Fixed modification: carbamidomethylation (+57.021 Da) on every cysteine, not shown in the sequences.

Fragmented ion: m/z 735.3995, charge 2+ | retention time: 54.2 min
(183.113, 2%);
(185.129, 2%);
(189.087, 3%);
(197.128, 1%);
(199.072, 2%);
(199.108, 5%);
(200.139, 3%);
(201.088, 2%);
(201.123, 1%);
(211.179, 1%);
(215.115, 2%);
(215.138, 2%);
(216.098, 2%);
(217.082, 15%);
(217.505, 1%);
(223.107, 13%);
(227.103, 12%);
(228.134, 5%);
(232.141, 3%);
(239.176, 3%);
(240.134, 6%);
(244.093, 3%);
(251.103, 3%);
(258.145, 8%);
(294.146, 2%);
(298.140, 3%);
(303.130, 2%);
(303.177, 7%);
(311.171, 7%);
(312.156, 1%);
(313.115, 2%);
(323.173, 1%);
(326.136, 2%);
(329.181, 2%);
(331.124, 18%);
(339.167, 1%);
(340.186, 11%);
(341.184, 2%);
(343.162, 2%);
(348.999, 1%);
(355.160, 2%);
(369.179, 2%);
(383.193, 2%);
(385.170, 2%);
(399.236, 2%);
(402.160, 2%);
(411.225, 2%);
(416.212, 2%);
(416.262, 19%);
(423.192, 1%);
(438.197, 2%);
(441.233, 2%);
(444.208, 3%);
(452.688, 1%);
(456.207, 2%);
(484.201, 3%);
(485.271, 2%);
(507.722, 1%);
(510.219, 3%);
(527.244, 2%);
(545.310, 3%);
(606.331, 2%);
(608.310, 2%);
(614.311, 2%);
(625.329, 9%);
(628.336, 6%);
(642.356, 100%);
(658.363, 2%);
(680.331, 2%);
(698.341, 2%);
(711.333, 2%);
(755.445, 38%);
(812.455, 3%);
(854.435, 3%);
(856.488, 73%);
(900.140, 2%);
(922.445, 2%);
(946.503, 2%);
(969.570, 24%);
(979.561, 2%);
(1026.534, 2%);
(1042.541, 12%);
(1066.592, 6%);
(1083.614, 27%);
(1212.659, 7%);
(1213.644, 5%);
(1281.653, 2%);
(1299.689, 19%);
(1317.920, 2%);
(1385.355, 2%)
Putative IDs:
#1 AVSENLTLPELAGR, near certain, 99%
Mods: none; Molecular formula: C63H108N18O22; Calculated mass: 1468.7886 Da; Error: -2.8 ppm; Intensity explained: 79%; Bond coverage: 10 of 13; Taxon: Leishmania mexicana; Residues the ladder does not order: A1-V2, P9-E10, G13-R14
Marked peaks: 185.129 = int LA, 189.087 = int SE-CO, 197.128 = int LT-H2O, 199.072 = int SE-H2O, 199.108 = int PE-CO, 200.139 = int NL-CO, 215.115 = y2-NH3, 215.138 = int LT, 216.098 = int EN-CO, 217.082 = int SE, 227.103 = int PE, 228.134 = int NL, 232.141 = y2, 240.134 = b3-H2O, 244.093 = int EN, 258.145 = b3, 303.177 = y3, 311.171 = int NLT-H2O, 313.115 = int SEN-H2O, 329.181 = int NLT, 331.124 = int SEN, 340.186 = int LPE, 369.179 = b4-H2O, 399.236 = y4-NH3, 411.225 = int PELA, 416.262 = y4, 441.233 = int TLPE, 444.208 = int SENL, 484.201 = b5-NH3, 614.311 = b6, 625.329 = y6-NH3, 642.356 = y6, 698.341 = b7-NH3, 755.445 = y7, 856.488 = y8, 969.570 = y9, 1066.592 = y10-NH3, 1083.614 = y10, 1212.659 = y11, 1299.689 = y12

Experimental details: Organism: Leishmania mexicana MHOM/GT/2001/U1103. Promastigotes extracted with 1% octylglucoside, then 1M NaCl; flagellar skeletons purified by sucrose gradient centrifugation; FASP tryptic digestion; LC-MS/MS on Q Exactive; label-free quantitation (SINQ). The sample: strain: MHOM/GT/2001/U1103 Cas9 T7; material: flagellar skeletons (axonemes) of promastigotes; genotype: parental (Cas9 T7); extract: detergent- and salt-insoluble flagellar skeleton fraction. The digestion used trypsin. The mass spectrometer used was Q Exactive, with HCD as the fragmentation method.